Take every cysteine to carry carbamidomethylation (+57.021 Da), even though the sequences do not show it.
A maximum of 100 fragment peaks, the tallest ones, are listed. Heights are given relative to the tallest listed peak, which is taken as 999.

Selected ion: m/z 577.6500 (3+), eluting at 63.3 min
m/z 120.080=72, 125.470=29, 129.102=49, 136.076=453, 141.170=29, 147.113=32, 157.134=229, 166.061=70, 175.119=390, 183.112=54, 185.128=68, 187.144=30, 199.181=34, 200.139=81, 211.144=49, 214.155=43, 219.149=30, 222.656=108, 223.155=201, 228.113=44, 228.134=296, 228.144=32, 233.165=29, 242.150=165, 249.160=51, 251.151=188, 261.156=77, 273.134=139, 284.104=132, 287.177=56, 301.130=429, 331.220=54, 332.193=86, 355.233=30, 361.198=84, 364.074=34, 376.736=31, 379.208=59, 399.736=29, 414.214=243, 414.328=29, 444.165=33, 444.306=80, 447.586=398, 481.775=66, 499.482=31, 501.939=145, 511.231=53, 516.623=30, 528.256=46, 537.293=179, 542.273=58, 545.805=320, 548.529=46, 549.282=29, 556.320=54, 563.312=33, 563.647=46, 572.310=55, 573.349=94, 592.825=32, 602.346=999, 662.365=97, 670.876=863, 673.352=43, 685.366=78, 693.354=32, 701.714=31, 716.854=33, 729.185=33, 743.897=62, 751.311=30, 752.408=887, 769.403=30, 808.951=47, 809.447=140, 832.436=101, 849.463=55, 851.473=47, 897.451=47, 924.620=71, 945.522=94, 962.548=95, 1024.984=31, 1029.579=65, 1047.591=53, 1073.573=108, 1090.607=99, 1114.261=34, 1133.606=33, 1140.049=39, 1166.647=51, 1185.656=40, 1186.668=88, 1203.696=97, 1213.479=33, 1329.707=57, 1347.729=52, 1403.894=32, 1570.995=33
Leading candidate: (+43.01)-AIYHLQLFEELRR - 0.99
PTMs: carbamylation on the N-terminus; Chemical formula: C79H123N23O21; From protein: Pyruvate kinase PKM (PKM, P14618); Residues: 388-400; Taxon: Homo sapiens; Observed mass: 1729.928 Da; Order taken from the database: F8-E9
Matched peaks: {"imm. F": 120.080, "imm. Y": 136.076, "y1": 175.119, "a2": 200.139, "internal LQ-CO": 214.155, "y3^2": 222.656, "internal HL-CO": 223.155, "b2": 228.134, "internal LQ": 242.150, "internal HL": 251.151, "internal YH-CO": 273.134, "y4^2": 287.177, "internal YH": 301.130, "y2": 331.220, "internal LQL": 355.233, "internal HLQ": 379.208, "internal IYH": 414.214, "y3": 444.306, "y10^3": 447.586, "y7^2": 481.775, "y11^3": 501.939, "b4": 528.256, "y8-NH3^2": 537.293, "internal YHLQ": 542.273, "y8^2": 545.805, "y4-NH3": 556.320, "y4": 573.349, "y9^2": 602.346, "y10-NH3^2": 662.365, "y10^2": 670.876, "y5-NH3": 685.366, "y11-NH3^2": 743.897, "y11^2": 752.408, "b6": 769.403, "y12^2": 808.951, "y6-NH3": 832.436, "y6": 849.463, "y7-NH3": 945.522, "y7": 962.548, "y8-NH3": 1073.573, "y8": 1090.607, "y9-NH3": 1186.668, "y9": 1203.696}

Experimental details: In terms of species, the sample is from Homo sapiens. Recorded for this sample: clinical group: histologically normal; time: adult; material: monocytes; extract: basic reversed-phase peptide fractionation; method: basic reversed-phase fractionation, LTQ Orbitrap Elite; fraction: 05. The peptide ions were fragmented by HCD.